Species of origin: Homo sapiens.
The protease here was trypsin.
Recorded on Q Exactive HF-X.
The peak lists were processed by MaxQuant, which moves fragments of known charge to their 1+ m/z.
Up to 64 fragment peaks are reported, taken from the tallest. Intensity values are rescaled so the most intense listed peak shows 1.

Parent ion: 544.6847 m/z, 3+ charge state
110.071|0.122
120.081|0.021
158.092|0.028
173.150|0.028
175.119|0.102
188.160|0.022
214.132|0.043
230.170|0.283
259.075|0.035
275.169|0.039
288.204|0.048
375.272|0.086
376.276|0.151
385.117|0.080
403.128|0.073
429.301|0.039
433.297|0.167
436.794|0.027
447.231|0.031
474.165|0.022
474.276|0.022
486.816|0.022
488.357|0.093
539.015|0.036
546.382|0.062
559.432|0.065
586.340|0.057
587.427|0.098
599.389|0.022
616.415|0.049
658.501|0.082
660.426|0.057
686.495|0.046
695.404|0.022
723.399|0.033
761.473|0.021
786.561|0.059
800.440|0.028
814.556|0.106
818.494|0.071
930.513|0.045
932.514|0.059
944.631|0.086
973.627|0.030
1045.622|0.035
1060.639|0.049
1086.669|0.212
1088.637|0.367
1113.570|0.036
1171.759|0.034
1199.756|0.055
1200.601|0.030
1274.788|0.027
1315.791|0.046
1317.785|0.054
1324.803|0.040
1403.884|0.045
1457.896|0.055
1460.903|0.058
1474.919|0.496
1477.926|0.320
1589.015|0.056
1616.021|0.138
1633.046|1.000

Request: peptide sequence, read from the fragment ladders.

Precursor at m/z 544.6847 and 3+, hence neutral mass 1631.032 Da.

Beginning at water plus a proton (19.018), read the y ions from the C-terminus:
y1 376.276: +357.258 = K(+229.16)
y2 433.297: +57.021 = G
y3 546.382: +113.085 = L/I
y4 660.426: +114.044 = N
y5 761.473: +101.047 = T
y6 818.494: +57.021 = G
y8 1045.622: +227.128 = perhaps A + R, or L/I + N, or Q + V (order unknown)
Subtracting the last y ion from MH+: 586.42 = K(+229.16) with the terminal +229.16

Series: b; read from: N-terminus; start: a proton (1.007):
b1 587.427: +586.420 = K(+229.16) with the terminal +229.16
b2 686.495: +99.068 = V
b3 814.556: +128.061 = Q
b? 1086.669: +272.113 = a stretch that the mass alone does not identify
b? 1199.756: +113.087 = L/I
Whole peptide (MH+, less water) minus the last b ion: 414.27 = perhaps G + K(+229.16) (order unknown)

It matches [TMT6plex]-K[TMT6plex]VQGTNLGK[TMT6plex], which is 1631.034 Da by calculation. Telling L from I takes more than these masses.

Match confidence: 99%
Fragment matches:
mz,ion
230.170,cleaved tag
376.276,y1
433.297,y2
486.816,b5++
539.015,precursor-NH3+++
546.382,y3
559.432,a1
587.427,b1
658.501,a2
660.426,y4
686.495,b2
761.473,y5
786.561,a3
814.556,b3
818.494,y6
1045.622,y8
1086.669,b6
1171.759,a7
1199.756,b7